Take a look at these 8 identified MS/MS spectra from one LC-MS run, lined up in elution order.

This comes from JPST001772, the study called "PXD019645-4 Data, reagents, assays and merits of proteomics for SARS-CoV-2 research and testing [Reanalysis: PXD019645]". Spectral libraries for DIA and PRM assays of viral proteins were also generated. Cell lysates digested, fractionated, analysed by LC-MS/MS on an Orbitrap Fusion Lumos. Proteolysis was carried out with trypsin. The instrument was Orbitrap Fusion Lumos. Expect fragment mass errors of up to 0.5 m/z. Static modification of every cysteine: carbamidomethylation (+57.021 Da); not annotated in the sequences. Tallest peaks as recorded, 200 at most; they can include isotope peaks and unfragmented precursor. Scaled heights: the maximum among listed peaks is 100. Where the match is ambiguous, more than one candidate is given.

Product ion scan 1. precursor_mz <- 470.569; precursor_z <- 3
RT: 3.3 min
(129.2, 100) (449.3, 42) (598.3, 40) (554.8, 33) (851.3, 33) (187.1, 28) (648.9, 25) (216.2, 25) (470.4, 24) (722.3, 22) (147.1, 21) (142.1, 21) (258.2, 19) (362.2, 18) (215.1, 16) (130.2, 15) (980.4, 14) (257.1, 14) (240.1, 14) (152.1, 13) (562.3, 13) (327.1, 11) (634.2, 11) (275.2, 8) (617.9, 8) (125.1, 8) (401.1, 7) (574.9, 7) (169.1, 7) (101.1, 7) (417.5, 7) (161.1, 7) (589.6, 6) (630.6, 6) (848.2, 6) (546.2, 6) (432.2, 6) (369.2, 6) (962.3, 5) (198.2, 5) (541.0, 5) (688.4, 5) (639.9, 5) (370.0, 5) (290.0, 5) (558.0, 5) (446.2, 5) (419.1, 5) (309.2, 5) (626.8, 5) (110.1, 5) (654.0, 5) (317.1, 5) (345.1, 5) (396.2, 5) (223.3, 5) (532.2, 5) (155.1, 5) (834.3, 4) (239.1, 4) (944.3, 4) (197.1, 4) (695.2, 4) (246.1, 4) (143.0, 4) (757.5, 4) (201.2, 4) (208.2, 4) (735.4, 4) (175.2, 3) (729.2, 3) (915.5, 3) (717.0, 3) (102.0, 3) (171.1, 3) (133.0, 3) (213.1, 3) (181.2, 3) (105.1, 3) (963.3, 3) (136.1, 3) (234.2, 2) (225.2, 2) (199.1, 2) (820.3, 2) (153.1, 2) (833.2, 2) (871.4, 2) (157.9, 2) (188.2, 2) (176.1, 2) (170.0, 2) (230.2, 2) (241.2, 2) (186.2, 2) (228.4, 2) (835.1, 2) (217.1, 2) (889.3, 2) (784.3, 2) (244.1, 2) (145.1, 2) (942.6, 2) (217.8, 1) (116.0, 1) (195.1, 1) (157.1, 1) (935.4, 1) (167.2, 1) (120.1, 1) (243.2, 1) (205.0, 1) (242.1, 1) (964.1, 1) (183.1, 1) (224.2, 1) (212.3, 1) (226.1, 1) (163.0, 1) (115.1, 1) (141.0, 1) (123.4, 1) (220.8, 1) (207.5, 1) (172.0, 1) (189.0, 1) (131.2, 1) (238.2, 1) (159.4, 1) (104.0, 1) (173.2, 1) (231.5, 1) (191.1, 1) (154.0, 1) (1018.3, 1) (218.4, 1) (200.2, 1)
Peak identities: 147.1 y1 +K, 275.2 y2 +Q, 362.2 y3 +S, 449.3 y4 +S, 562.3 y5 +L, 722.3 y6 +C, 851.3 y7 +E, 980.4 y8 +E, 554.8 y9^2 +K, 598.3 y10^2 +S, 648.9 y11^2 +T, 215.1 b2 +LT, 688.4 b6, 129.2 y1-18, 257.1 y2-18, 258.2 y2-17, 432.2 y4-17, 197.1 b2-18, 187.1 a2
Proposed peptides: {"LTSKEECLSSQK": 0.99}
Mods: only the fixed ones; Calculated mass: 1408.6868 Da; Matched intensity: 50%; Cleavages seen: 11 of 11; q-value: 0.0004

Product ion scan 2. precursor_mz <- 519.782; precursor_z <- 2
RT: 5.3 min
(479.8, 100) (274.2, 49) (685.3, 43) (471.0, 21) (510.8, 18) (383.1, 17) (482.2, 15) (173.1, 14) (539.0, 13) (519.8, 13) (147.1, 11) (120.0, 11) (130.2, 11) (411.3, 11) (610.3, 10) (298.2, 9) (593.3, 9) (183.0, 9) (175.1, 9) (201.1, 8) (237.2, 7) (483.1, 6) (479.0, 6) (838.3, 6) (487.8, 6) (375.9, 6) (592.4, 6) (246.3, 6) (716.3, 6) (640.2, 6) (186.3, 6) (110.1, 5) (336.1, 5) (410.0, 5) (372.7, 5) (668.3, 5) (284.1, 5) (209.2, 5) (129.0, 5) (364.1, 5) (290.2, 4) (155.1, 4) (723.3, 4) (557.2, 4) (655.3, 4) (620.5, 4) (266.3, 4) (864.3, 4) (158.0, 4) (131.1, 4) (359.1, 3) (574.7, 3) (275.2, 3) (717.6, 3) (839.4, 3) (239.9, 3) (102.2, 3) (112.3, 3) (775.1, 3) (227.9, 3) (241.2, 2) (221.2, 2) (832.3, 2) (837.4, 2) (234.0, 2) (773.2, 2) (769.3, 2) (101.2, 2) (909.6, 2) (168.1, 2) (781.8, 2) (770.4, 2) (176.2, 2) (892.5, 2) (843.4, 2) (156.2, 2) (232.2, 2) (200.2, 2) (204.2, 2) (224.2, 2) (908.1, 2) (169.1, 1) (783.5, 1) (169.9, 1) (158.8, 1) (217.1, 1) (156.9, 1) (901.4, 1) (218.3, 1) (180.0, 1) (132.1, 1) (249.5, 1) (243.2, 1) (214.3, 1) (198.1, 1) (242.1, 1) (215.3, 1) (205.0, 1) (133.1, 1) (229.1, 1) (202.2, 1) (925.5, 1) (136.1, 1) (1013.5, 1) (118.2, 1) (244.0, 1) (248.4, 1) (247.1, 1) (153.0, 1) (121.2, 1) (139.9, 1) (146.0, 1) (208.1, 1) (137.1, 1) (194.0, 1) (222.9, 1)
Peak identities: 147.1 y1 +K, 246.3 y2 +V, 383.1 y3 +H, 482.2 y4 +V, 610.3 y5 +Q, 723.3 y6 +L, 838.3 y7 +D, 201.1 b2 +EA, 557.2 b5 +DLQ, 129.0 y1-18, 593.3 y5-17, 183.0 b2-18, 298.2 b3-18, 539.0 b5-18, 173.1 a2, 510.8 p-18^2, 110.1 immonium H, 483.1 y4 13C, 839.4 y7 13C
Proposed peptides: {"EADLQVHVK": 0.99}
Mods: none; Calculated mass: 1037.5506 Da; Matched intensity: 27%; Cleavages seen: 7 of 8; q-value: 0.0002

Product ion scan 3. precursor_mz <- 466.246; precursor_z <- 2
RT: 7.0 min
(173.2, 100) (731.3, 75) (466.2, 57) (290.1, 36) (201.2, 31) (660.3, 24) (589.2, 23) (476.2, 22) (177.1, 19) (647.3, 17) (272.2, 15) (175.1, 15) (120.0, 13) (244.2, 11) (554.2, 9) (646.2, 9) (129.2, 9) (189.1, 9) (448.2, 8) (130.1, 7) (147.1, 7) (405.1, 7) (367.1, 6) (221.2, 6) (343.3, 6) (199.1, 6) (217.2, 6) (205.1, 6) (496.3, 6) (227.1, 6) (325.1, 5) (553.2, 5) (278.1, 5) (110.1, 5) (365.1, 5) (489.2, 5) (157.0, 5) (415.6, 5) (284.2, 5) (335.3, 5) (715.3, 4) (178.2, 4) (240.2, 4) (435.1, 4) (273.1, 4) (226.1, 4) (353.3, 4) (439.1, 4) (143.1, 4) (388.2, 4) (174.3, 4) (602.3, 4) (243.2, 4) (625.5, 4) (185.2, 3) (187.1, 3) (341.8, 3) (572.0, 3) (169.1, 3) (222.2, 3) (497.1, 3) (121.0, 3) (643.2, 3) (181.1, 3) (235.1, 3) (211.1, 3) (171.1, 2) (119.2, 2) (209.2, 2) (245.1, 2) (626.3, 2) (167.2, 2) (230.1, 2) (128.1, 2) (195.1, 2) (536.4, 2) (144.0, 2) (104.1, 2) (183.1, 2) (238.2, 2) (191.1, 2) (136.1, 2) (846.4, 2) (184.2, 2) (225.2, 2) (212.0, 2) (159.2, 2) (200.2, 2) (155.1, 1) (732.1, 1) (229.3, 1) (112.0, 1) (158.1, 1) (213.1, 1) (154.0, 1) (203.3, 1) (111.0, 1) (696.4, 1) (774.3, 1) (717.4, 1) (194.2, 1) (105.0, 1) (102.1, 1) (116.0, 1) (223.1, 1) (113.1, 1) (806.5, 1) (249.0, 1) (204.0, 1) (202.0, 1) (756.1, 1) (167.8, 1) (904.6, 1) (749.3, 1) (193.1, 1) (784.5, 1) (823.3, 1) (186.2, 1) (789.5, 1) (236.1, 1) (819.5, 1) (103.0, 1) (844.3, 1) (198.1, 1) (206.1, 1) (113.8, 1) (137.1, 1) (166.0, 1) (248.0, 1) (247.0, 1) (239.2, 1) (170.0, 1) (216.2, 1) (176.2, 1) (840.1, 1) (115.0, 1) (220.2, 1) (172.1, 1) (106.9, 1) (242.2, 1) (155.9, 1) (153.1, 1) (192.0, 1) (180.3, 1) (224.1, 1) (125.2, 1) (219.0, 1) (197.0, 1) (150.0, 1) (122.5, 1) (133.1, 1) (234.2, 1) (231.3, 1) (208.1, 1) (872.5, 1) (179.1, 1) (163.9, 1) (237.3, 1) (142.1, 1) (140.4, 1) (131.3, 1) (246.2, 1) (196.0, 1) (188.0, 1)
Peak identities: 175.1 y1 +R, 290.1 y2 +D, 405.1 y3 +D, 476.2 y4 +A, 589.2 y5 +L, 660.3 y6 +A, 731.3 y7 +A, 201.2 b2 +SI, 272.2 b3 +A, 343.3 b4 +A, 157.0 y1-18, 325.1 b4-18, 173.2 a2, 244.2 a3
Proposed peptides: {"SIAALADDR": 0.99}
Mods: none; Calculated mass: 930.4771 Da; Matched intensity: 46%; Cleavages seen: 7 of 8; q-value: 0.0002

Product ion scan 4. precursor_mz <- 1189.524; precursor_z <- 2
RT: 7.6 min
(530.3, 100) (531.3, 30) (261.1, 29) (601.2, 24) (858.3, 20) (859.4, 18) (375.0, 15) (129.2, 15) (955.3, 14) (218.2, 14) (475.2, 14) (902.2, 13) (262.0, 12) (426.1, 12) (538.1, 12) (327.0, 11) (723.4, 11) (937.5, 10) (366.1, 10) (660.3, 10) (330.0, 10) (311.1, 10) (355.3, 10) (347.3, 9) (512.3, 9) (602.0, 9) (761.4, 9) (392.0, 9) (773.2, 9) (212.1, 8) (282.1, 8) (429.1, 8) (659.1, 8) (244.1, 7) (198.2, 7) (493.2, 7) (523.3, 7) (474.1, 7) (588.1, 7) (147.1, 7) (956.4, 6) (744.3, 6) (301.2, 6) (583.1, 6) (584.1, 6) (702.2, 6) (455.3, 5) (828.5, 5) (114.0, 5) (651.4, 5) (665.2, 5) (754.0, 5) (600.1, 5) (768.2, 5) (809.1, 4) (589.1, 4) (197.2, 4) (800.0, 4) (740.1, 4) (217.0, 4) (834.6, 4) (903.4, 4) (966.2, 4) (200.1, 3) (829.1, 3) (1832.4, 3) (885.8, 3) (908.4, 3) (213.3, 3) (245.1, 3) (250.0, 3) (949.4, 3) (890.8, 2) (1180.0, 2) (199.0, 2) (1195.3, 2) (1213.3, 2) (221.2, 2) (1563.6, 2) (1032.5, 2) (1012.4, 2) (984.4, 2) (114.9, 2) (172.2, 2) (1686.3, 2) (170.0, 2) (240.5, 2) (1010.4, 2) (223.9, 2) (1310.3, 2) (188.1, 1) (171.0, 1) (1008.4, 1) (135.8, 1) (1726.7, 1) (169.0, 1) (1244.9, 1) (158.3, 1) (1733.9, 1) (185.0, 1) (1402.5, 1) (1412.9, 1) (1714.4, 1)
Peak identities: 147.1 y1 +K, 218.2 y2 +A, 530.3 y6, 601.2 y7 +A, 761.4 y8 +C, 858.3 y9 +P, 955.3 y10 +P, 828.5 y17^2, 114.0 b1 +[Acetyl]-A, 261.1 b2 +M[Oxidation], 375.0 b3 +N, 538.1 b4 +Y, 723.4 b6 +NA, 129.2 y1-18, 200.1 y2-18, 301.2 y3-18, 512.3 y6-18, 744.3 y8-17, 937.5 y10-18, 949.4 b8-17, 531.3 y6 13C, 602.0 y7 13C, 956.4 y10 13C
Proposed peptides: {"[Acetyl]-AM[Oxidation]NYNAKDEVDGGPPCAPGGTAK": 0.99}
Mods: acetylation on the N-terminus and oxidation on M2; Calculated mass: 2377.0315 Da; Matched intensity: 49%; Cleavages seen: 12 of 22; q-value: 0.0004

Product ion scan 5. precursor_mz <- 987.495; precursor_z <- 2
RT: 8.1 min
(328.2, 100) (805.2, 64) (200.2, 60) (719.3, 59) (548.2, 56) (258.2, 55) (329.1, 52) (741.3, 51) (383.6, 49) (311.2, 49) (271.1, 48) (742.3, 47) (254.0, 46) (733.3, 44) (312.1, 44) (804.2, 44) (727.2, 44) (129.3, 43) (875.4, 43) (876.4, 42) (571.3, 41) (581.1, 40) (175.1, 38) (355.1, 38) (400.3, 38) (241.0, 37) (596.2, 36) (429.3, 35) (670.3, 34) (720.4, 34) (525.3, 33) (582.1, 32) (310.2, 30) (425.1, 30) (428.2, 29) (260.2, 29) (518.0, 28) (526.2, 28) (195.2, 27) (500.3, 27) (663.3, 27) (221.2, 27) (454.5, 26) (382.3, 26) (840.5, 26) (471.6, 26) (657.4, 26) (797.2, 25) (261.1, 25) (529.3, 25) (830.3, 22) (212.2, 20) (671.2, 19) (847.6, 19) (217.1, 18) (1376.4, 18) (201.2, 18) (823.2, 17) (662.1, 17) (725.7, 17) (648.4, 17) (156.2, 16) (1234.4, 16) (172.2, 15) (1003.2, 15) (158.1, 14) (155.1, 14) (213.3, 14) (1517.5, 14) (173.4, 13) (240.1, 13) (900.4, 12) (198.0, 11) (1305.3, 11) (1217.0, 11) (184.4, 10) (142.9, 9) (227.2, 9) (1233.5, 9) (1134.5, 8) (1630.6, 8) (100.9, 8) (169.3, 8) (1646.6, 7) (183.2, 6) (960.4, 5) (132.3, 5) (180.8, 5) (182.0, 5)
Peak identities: 175.1 y1 +R, 548.2 y5, 662.1 y6 +N, 733.3 y7 +A, 804.2 y8 +A, 875.4 y9 +A, 1134.5 y11 +MQ, 1233.5 y12 +V, 1517.5 y16, 1646.6 y17 +E, 200.2 b2 +KA, 328.2 b3 +Q, 670.3 b7, 741.3 b8 +A, 840.5 b9 +V, 900.4 b19^2, 158.1 y1-17, 183.2 b2-17, 310.2 b3-18, 311.2 b3-17, 581.1 b6-18, 823.2 b9-17, 100.9 a1, 172.2 a2, 429.3 a4, 500.3 a5, 571.3 a6, 671.2 b7 13C
Proposed peptides: {"KAQEAAAAVMQAAANSAQSR": 0.99}
Mods: none; Calculated mass: 1972.9749 Da; Matched intensity: 35%; Cleavages seen: 12 of 19; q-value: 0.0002

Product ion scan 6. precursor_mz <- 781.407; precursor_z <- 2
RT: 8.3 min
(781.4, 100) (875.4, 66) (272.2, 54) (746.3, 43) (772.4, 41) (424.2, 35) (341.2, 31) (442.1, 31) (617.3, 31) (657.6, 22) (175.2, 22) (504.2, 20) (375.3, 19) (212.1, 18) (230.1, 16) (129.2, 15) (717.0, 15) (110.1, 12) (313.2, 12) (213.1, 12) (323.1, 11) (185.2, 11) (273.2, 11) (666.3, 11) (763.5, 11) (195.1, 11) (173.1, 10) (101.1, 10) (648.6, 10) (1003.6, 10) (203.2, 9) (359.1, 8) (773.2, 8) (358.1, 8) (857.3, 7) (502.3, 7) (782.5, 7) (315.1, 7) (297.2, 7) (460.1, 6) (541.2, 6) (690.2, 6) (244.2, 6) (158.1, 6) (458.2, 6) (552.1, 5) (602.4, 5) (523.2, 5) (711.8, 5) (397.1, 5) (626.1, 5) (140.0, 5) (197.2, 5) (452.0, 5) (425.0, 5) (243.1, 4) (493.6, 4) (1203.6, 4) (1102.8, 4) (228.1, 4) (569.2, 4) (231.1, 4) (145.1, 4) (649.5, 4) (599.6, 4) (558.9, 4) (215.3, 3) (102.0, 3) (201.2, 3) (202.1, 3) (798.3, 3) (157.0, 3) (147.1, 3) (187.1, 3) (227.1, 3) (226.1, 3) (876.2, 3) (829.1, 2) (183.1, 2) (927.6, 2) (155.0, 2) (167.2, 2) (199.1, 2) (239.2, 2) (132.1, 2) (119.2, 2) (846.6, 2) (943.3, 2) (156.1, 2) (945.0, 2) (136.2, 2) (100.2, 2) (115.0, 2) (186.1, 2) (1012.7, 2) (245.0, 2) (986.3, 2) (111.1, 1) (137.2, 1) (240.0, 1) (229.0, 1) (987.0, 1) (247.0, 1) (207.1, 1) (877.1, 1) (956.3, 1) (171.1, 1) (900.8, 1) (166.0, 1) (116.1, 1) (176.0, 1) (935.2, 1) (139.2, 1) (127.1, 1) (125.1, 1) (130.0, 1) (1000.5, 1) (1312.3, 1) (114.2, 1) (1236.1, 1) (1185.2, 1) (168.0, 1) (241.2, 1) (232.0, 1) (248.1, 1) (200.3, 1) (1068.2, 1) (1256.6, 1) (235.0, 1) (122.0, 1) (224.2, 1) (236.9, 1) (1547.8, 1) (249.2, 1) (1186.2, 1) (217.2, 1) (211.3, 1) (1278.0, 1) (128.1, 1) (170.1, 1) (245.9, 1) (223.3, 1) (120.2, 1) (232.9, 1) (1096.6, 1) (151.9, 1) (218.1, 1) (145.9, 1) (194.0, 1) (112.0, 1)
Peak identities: 175.2 y1 +R, 375.3 y3 +SL, 504.2 y4 +E, 617.3 y5 +L, 746.3 y6 +E, 875.4 y7 +E, 1003.6 y8 +K, 502.3 y8^2, 1203.6 y10 +TV, 602.4 y10^2, 666.3 y11^2 +Q, 717.0 y12^2 +T, 231.1 b2 +ET, 359.1 b3 +Q, 460.1 b4 +T, 157.0 y1-18, 158.1 y1-17, 857.3 y7-18, 341.2 b3-18, 442.1 b4-18, 541.2 b5-18, 798.3 b7-18, 203.2 a2, 772.4 p-18^2
Proposed peptides: {"ETQTVKEELESLR": 0.99}
Mods: none; Calculated mass: 1560.7995 Da; Matched intensity: 39%; Cleavages seen: 11 of 12; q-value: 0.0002

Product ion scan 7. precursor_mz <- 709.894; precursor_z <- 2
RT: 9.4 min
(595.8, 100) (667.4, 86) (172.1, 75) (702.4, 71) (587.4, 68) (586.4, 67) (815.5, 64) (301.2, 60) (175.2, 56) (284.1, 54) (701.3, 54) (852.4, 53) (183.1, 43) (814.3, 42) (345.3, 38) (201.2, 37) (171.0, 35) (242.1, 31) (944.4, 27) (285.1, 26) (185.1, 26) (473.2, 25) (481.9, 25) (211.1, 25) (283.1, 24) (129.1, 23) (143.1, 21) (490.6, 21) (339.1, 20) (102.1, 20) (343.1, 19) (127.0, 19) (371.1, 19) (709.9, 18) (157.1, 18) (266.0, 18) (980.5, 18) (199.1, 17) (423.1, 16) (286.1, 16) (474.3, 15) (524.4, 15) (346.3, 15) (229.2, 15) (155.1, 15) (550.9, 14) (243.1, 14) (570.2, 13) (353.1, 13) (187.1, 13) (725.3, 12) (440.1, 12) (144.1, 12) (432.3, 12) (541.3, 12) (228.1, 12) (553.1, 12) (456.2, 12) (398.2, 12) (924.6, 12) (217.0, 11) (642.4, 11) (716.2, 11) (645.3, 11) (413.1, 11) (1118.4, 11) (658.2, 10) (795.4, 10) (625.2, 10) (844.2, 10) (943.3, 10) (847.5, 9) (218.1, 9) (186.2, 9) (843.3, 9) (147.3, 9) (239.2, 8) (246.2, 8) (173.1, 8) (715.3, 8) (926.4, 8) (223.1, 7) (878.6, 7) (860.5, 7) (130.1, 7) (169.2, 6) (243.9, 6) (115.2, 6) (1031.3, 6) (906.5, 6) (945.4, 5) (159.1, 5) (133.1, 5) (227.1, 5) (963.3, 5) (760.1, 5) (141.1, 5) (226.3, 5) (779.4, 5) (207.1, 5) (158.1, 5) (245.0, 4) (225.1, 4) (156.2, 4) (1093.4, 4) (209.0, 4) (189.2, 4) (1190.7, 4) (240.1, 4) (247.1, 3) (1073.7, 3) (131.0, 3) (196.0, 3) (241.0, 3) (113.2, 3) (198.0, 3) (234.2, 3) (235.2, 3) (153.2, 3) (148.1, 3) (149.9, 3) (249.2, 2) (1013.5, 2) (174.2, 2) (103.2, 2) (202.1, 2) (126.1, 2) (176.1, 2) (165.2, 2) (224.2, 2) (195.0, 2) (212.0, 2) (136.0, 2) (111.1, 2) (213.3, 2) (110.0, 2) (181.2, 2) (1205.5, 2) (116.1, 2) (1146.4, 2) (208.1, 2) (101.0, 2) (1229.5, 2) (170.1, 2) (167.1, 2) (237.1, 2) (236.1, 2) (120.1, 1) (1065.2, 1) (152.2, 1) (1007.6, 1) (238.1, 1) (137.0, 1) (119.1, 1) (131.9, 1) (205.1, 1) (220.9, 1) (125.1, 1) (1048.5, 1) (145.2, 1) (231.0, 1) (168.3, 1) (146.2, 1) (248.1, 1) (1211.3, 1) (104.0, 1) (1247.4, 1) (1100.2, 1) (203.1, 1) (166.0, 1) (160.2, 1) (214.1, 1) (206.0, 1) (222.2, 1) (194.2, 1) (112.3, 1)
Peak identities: 175.2 y1 +R, 423.1 y3 +FT, 570.2 y4 +F, 667.4 y5 +P, 795.4 y6 +K, 852.4 y7 +G, 980.5 y8 +Q, 1190.7 y10 +PL, 595.8 y10^2, 229.2 b2 +EV, 157.1 y1-18, 211.1 b2-18, 102.1 a1, 201.2 a2, 701.3 p-18^2
Proposed peptides: {"EVPLQGKPFFTR": 0.99}
Mods: none; Calculated mass: 1417.7718 Da; Matched intensity: 24%; Cleavages seen: 8 of 11; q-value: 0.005

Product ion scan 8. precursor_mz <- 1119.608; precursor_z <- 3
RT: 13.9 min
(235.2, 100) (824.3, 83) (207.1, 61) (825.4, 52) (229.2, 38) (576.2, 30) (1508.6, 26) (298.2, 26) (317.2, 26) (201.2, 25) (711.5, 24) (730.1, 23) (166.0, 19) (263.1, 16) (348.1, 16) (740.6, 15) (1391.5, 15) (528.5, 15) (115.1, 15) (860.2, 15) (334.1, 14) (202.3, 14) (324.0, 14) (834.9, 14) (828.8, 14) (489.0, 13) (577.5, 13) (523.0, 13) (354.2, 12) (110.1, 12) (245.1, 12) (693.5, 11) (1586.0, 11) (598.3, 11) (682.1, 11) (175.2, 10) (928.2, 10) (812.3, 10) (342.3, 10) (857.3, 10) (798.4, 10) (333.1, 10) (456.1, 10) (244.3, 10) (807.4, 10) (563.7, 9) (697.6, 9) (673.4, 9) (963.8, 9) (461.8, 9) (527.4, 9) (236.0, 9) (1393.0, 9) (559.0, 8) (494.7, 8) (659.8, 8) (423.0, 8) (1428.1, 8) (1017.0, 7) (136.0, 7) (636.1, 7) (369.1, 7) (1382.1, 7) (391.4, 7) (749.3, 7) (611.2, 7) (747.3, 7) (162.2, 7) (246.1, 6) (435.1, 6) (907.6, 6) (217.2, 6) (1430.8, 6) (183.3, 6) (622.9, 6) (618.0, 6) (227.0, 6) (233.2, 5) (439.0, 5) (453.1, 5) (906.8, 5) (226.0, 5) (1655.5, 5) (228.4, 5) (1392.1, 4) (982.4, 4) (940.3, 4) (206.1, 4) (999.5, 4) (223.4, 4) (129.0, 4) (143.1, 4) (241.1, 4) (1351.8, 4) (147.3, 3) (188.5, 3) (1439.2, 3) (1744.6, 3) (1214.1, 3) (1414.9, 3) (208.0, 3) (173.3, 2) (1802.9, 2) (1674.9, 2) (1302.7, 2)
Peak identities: 175.2 y1 +R, 317.2 y3 +AA, 711.5 y7, 824.3 y8 +I, 1302.7 y12, 1430.8 y14 +GA, 828.8 y16^2 +PQ, 1391.5 y28^2, 928.2 y28^3, 1508.6 y30^2 +PH, 229.2 b2 +DL, 342.3 b3 +L, 576.2 b5 +PH, 673.4 b6 +P, 598.3 b11^2, 324.0 b3-18, 201.2 a2, 110.1 immonium H, 136.0 immonium Y, 825.4 y8 13C
Proposed peptides: {"DLLPHPVLGRPPAPLGAPQGAVYTDIPAPEAAR": 0.90}
Mods: none; Calculated mass: 3355.8041 Da; Matched intensity: 33%; Cleavages seen: 12 of 32; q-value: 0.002